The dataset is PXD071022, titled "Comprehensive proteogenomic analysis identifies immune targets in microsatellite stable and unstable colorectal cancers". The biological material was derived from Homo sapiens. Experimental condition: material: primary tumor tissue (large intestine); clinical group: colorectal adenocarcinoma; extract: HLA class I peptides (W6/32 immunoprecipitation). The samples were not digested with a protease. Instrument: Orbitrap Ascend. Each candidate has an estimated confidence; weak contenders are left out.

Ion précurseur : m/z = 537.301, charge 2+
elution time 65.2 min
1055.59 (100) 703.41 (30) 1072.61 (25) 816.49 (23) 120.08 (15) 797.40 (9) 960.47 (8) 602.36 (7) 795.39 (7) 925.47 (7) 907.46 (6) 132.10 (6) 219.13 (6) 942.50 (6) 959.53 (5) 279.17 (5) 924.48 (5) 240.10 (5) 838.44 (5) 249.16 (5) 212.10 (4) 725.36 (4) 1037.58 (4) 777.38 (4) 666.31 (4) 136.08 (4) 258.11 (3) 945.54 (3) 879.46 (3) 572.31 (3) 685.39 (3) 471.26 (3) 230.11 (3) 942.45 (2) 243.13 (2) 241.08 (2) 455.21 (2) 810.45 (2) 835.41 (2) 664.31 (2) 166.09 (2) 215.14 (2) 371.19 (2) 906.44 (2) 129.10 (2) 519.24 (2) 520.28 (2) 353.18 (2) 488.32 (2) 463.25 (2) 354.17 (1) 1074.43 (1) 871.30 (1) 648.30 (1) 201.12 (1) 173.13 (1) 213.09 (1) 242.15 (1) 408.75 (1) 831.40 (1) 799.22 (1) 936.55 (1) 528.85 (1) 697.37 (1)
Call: QEITNRLSL (prob. 99%)
Modified residues: none; Molecular formula: C45H80N14O16; Matched intensity: 33%; Bonds covered: 7 of 8; Taxon: Homo sapiens
Fragment assignments:
ion	m/z
y1	132.10
y2	219.13
y4	488.32
y5	602.36
y6	703.41
y7	816.49
y7++	408.75
y8	945.54
b2	258.11
b3	371.19
b8	942.50
y2-H2O	201.12
y6-H2O	685.39
b2-H2O	240.10
b2-NH3	241.08
b3-H2O	353.18
b3-NH3	354.17
b4-NH3	455.21
b6-NH3	725.36
b7-NH3	838.44
b8-NH3	925.47
b8-NH3++	463.25
a2	230.11
Likely interfering peptide: IYKDSSTFL (2+, m/z 537.28): y2 279.17, b7 795.39, y7 797.40, b8 942.45, y8 960.47